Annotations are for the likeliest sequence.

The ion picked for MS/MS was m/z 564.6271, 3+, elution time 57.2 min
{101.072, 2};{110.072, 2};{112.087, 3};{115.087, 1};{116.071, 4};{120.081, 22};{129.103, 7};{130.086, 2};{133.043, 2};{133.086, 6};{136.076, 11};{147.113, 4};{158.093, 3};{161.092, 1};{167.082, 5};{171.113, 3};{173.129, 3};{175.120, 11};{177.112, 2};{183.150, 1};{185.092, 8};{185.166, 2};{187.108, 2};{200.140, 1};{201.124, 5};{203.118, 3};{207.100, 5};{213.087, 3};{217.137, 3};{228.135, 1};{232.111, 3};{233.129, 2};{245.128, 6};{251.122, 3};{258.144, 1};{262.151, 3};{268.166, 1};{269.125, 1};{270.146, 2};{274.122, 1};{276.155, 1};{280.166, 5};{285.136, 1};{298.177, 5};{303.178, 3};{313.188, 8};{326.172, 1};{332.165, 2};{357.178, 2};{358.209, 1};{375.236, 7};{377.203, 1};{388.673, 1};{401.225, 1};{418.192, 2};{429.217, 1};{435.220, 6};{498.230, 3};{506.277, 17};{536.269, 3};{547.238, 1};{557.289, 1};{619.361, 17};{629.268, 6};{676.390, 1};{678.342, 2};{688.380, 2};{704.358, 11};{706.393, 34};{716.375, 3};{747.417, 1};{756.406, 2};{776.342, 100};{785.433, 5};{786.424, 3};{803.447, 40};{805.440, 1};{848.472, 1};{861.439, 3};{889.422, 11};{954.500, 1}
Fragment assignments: 776.342 = b(6); 803.447 = y(7); 706.393 = y(6); 120.081 = imm(F); 619.361 = y(5); 506.277 = y(4); 175.120 = y(1); 889.422 = b(7); 185.092 = internal PS; 375.236 = y(3); 245.128 = y(2)-17; 435.220 = b(3); 298.177 = internal IPS; 167.082 = internal PS-18; 201.124 = internal SL; 785.433 = y(7)-18; 280.166 = internal IPS-18; 262.151 = y(2); 173.129 = internal SL-28; 158.093 = y(1)-17; 213.087 = internal PD; 251.122 = a(2); 786.424 = y(7)-17; 498.230 = internal REPD; 112.087 = imm(R-17); 688.380 = y(6)-18; 332.165 = internal SLM; 418.192 = b(3)-17; 358.209 = y(3)-17; 388.673 = b(6)(2+); 326.172 = internal PDI; 429.217 = internal PSLM; 274.122 = b(4)-17(2+); 547.238 = b(4)-17
Best match: FMREPDIPSLMLSR
Estimated confidence: confident
Mods: none
Elemental formula: C74H122N20O21S2
Theoretical neutral mass: 1690.8535 Da
Precursor mass error: +3.5 ppm
Share of listed intensity explained: 72%
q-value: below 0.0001
Source protein: Aspartyl/glutamyl-tRNA(Asn/Gln) amidotransferase subunit B (gatB, A0AA87TEE4)
Residues the ladder does not order: F1-R3, E4-D6

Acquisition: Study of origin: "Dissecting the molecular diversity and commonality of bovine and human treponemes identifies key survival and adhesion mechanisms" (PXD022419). Experimental condition: material: cell pellet. Enzyme: trypsin. Measured on Q Exactive.